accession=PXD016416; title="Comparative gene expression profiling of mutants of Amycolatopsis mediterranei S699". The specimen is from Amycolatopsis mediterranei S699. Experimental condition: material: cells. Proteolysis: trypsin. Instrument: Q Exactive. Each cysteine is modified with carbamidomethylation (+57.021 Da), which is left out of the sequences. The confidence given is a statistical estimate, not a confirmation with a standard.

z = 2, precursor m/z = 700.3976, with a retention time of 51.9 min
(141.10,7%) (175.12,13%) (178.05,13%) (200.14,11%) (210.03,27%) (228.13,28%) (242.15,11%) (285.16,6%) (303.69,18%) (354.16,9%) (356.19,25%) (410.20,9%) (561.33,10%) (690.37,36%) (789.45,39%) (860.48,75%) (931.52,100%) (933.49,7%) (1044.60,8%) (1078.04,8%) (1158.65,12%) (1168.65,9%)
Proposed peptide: GAINLAAVETALTR
Match probability: 99%
Other possibilities: none
Calculated mass: 1398.7831 Da
Bonds covered: 8 of 13
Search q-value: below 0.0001
Organism: Amycolatopsis mediterranei
Precursor neutral mass: 1398.781 Da
Order not shown by the fragments: G1-I3, T10-T13
Ions assigned: y1 (175.12); int. IN-CO (200.14); int. IN (228.13); b3 (242.15); b4 (356.19); y5 (561.33); y6 (690.37); y7 (789.45); y8 (860.48); y9 (931.52); y10 (1044.60); y11 (1158.65)